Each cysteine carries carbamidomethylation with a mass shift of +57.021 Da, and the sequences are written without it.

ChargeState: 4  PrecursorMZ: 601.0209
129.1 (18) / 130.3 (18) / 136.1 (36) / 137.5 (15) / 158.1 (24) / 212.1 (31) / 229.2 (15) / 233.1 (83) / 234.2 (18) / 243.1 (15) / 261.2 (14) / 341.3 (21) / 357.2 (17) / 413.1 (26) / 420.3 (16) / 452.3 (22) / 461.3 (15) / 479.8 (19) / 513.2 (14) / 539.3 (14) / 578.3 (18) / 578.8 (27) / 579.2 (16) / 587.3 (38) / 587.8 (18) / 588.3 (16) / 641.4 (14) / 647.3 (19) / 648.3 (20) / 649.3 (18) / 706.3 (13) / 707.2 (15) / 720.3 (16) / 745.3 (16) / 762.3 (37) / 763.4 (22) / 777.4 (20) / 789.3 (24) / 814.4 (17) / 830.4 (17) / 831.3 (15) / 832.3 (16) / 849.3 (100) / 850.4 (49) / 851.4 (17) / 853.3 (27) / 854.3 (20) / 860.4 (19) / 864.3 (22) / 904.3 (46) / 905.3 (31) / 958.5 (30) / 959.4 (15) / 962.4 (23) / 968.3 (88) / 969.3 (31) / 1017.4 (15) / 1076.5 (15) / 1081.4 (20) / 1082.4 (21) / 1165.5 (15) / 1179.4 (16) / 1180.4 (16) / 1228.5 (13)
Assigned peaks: 233.1 a2+, 243.1 b2-H2O+, 261.2 b2+, 587.3 y10++, 647.3 y5+, 720.3 b12++, 745.3 y6-NH3+, 762.3 y6+, 763.4 y6+ iso1, 832.3 y7-NH3+, 849.3 y7+, 850.4 y7+ iso1, 962.4 y8+, 1076.5 y9+, 1228.5 b10+
Match: FLDGM(ox)RDDFDPNLSDEENKK
How sure: 0.90
Other contenders: nothing close
Modifications: oxidation on M5; Chemical formula: C101H153N27O39S; Calculated monoisotopic mass: 2400.0540 Da; Share of listed intensity explained: 31%; Bond coverage: 7 of 19; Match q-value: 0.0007; Source protein: Uncharacterized protein (Tery_3152, Q10ZP2); Taxon: Trichodesmium erythraeum; Observed mass: 2400.054 Da; Order taken from the database: F1-L2, D3-D10, E16-K20

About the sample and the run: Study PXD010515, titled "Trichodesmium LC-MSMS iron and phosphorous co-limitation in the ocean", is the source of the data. Sample organism: Trichodesmium erythraeum IMS101. Sample details: strain: IMS101. The protease here was trypsin. The experiment used Orbitrap Fusion as its mass spectrometer. Expect fragment mass errors of up to 0.5 m/z.